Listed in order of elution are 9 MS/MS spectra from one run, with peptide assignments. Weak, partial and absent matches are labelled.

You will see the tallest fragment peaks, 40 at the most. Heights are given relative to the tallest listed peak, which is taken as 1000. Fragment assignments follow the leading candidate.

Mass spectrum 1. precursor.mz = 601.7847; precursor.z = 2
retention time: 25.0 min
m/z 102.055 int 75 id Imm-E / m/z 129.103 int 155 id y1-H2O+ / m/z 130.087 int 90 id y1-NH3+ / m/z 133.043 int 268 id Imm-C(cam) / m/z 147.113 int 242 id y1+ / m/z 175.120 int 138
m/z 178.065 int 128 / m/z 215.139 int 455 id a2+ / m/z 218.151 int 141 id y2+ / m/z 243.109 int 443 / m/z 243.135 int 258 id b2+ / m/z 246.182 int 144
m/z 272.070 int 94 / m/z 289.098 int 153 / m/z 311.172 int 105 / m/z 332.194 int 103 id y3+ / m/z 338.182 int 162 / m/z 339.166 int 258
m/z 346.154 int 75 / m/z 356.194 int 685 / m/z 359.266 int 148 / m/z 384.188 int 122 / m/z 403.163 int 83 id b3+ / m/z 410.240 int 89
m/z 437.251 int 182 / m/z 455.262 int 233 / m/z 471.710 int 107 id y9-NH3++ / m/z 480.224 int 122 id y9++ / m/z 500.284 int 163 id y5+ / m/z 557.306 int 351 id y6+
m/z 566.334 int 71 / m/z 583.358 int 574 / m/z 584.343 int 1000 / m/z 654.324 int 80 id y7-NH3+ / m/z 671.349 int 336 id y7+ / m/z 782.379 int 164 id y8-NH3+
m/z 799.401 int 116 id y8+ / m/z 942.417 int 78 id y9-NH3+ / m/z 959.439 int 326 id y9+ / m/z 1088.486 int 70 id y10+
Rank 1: LEC[Carbamidomethyl]QNGPANAK at M+1, probability 99%
Modifications: carbamidomethylation on C3; Formula: C48H80N16O18S; Cleavages seen: 9 of 10; Precursor neutral mass: 1201.555 Da (M+1 peak)

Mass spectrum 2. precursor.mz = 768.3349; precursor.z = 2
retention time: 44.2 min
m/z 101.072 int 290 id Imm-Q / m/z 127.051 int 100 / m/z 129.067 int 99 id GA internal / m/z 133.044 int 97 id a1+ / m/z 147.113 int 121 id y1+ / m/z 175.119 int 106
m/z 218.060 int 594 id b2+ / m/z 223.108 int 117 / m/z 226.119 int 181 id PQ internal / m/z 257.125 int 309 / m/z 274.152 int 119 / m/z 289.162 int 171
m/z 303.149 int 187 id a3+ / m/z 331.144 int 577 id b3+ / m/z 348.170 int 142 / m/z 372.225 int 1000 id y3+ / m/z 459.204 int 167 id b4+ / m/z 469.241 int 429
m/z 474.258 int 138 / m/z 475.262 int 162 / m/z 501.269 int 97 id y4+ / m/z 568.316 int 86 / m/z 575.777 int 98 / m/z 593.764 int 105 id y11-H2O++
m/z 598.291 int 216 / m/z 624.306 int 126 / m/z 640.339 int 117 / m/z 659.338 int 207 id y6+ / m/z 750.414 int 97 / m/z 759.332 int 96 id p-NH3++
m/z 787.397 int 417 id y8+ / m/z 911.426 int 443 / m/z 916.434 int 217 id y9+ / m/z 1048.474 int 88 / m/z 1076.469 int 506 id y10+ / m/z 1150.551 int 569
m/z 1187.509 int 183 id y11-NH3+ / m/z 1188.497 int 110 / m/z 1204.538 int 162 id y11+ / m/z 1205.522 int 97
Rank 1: C[Carbamidomethyl]GLQC[Carbamidomethyl]EGASAEPQK at M+1, probability 99%
Modifications: carbamidomethylation on C1 and carbamidomethylation on C5; Formula: C60H99N19O24S2; Cleavages seen: 9 of 13; Protein match: Activating signal cointegrator 1 complex subunit 2 (ASCC2, A0A8V0X7H4); Location: 215-228; Precursor neutral mass: 1534.655 Da (M+1 peak)

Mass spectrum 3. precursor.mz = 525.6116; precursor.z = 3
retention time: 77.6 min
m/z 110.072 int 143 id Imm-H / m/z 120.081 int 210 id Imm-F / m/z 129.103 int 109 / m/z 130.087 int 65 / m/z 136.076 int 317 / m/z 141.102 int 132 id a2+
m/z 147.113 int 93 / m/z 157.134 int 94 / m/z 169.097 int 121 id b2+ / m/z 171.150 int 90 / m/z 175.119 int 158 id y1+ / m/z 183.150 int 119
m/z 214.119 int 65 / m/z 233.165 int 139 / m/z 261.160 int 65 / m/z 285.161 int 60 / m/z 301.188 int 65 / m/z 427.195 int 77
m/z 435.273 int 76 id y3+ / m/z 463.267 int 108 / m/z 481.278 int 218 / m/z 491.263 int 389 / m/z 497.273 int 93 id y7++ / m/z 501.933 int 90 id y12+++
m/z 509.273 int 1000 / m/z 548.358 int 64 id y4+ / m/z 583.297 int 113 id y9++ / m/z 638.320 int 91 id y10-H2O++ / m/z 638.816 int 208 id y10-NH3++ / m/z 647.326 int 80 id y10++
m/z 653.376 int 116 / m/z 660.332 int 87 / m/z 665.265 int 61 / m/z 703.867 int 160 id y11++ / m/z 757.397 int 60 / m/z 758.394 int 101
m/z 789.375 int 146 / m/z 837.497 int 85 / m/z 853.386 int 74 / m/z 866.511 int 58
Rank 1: APLQGDHNH[Carbamidomethyl]LFIR, probability 40%; or APLQGDH[Carbamidomethyl]NHLFIR, probability 35%
The doubt is over which residue is modified.
Precursor neutral mass: 1573.813 Da

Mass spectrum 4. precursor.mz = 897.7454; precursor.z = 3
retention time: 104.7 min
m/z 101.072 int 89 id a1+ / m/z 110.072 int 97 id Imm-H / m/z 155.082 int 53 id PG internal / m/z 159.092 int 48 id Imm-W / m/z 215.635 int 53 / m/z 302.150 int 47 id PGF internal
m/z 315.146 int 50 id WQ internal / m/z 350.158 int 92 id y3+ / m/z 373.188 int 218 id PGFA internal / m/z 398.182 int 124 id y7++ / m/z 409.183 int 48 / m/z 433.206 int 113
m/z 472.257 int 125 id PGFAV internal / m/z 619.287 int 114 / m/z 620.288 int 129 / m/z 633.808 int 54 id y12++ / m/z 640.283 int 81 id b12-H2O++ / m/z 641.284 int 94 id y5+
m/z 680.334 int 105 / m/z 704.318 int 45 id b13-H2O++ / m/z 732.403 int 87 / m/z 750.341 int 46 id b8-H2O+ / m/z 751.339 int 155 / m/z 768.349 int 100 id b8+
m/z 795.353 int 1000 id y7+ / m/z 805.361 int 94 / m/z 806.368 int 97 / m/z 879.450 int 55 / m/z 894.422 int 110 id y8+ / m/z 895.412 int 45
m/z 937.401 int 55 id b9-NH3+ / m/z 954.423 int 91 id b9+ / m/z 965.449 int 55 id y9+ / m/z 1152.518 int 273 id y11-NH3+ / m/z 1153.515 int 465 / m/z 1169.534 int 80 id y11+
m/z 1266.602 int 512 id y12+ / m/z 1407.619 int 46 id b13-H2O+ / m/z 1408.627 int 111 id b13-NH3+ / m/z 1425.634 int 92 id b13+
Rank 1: QAGM[Oxidation]HGAVWQQSQPGFAVPGYQHGH, probability 90%
Modifications: oxidation on M4; Formula: C119H167N37O34S; Cleavages seen: 9 of 24; Precursor neutral mass: 2690.214 Da

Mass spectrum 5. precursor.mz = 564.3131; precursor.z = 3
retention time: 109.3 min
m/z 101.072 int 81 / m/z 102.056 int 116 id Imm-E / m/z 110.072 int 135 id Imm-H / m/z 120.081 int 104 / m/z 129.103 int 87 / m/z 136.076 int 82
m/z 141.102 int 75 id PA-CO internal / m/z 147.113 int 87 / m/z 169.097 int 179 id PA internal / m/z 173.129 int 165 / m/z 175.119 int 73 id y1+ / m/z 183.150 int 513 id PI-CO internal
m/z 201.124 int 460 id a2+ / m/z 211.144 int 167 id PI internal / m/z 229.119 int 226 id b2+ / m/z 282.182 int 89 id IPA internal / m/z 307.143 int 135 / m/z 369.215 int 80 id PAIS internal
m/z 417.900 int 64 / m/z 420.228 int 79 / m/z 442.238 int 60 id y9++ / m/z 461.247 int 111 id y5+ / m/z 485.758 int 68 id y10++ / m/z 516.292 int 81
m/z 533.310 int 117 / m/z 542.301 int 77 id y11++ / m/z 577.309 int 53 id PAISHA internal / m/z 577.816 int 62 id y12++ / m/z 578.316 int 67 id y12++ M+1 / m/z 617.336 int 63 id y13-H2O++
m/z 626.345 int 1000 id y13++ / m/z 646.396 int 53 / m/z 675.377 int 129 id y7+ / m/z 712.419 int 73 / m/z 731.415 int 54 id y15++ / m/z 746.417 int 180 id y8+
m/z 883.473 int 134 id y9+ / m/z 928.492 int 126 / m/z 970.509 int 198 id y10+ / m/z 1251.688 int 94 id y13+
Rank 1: VEPIPAISHATIGAASR at M+1, probability 99%
Modifications: none; Formula: C74H124N22O23; Cleavages seen: 10 of 16; Protein match: Forkhead box K2 (FOXK2, A0A8V1ANS6); Location: 543-559; Precursor neutral mass: 1689.917 Da (M+1 peak)

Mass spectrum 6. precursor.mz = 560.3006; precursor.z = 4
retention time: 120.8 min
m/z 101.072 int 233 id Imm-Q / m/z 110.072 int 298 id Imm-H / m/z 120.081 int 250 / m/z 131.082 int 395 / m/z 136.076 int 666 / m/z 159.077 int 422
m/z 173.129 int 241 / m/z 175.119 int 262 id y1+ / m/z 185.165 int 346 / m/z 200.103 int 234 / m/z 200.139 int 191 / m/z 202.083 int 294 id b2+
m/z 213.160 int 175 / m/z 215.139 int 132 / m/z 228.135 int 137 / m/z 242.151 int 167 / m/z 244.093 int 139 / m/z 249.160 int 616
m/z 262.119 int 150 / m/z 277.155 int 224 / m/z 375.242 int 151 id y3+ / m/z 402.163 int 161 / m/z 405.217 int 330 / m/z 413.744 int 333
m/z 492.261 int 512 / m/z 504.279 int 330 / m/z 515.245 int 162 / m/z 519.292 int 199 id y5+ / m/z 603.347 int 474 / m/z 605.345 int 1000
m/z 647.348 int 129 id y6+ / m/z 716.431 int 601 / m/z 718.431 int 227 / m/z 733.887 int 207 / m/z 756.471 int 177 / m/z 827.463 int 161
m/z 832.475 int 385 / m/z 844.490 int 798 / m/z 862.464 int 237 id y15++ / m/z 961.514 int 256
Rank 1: SNLTVDAVK[Carbamidomethyl]LHNELQSGSLR, probability 20%; or SNLTVDAVKLH[Carbamidomethyl]NELQSGSLR, probability 10%
The doubt is over which residue is modified.
Precursor neutral mass: 2237.173 Da

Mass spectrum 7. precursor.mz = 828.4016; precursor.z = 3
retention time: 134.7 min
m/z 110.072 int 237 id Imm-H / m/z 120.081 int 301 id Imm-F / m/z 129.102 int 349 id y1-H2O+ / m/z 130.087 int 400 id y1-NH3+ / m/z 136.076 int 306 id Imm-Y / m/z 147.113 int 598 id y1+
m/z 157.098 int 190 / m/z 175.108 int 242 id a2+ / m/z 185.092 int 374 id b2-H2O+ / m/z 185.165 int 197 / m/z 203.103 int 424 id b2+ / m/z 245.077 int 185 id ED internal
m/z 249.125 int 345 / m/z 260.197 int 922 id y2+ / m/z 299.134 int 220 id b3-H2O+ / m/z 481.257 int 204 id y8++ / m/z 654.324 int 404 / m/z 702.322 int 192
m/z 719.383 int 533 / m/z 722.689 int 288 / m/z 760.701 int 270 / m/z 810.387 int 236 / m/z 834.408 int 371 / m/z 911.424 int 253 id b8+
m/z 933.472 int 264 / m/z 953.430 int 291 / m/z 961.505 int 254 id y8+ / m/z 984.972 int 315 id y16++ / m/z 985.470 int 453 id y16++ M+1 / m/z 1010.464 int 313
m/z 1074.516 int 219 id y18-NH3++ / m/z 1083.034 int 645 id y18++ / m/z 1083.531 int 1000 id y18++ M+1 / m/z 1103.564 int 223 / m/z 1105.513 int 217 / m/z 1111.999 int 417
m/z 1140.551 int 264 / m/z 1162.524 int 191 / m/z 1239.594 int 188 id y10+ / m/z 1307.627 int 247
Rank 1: TTNPVFNHTMVYDGFRPEDLK at M+2, probability 55%; or TTNPVFN[Deamidated]HTMVYDGFRPEDLK at M+1, probability 20%; or TTN[Deamidated]PVFNHTMVYDGFRPEDLK at M+1, probability 10%
Either deamidation, or the instrument picked a heavier isotope.
Protein match: Synaptotagmin-like protein 2 (SYTL2, A0A8V0XRQ4); Location: 2028-2048; Precursor neutral mass: 2482.183 Da (M+2 peak)

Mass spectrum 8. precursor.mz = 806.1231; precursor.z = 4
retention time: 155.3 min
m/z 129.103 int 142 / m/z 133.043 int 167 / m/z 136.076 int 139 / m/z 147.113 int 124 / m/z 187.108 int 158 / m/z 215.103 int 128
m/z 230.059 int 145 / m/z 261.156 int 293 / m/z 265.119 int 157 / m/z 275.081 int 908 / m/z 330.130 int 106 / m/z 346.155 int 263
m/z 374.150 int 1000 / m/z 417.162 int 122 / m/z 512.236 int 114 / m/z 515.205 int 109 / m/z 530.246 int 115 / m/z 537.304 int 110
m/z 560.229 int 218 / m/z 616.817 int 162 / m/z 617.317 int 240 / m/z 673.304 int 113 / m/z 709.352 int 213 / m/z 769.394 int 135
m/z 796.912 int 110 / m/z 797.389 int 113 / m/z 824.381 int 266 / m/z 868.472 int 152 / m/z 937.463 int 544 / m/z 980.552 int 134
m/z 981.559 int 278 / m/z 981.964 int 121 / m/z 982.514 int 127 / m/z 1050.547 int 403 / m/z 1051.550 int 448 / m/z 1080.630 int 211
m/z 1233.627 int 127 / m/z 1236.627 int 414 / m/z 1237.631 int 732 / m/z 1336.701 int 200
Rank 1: no reliable match
Precursor neutral mass: 3220.463 Da

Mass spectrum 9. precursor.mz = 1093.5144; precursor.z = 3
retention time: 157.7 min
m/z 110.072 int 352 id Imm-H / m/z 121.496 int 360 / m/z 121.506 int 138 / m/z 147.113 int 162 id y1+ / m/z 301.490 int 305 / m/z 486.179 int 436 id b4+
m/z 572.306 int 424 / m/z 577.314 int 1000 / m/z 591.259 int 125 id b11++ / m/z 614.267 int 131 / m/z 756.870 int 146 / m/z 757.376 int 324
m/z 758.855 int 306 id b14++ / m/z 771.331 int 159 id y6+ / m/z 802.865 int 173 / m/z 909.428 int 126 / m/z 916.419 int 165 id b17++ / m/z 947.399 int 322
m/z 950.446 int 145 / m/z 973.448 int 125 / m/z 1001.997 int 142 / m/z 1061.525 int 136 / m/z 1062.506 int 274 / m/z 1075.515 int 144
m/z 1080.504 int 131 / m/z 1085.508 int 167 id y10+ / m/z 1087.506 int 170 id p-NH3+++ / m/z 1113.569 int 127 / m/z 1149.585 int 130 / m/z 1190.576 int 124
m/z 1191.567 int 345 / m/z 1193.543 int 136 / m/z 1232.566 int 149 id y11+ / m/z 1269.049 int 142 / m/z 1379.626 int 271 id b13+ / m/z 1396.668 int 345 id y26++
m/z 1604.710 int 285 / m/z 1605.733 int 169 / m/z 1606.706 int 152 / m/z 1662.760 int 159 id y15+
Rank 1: SC[Carbamidomethyl]THPGELQNGVVHVTDLTFGSAVTFSC[Carbamidomethyl]EK at M+1, probability 90%
Modifications: carbamidomethylation on C2 and carbamidomethylation on C28; Formula: C140H217N39O48S2; Cleavages seen: 10 of 29; Precursor neutral mass: 3277.521 Da (M+1 peak)

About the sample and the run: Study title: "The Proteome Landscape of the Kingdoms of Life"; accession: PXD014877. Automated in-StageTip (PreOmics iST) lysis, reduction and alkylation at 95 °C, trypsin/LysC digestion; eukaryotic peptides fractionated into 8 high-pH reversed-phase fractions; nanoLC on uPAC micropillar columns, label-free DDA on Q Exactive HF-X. Recorded for this sample: organism: Gallus gallus; fraction: high-pH fraction 7. Proteolytic enzyme: trypsin. The fragments were produced by HCD.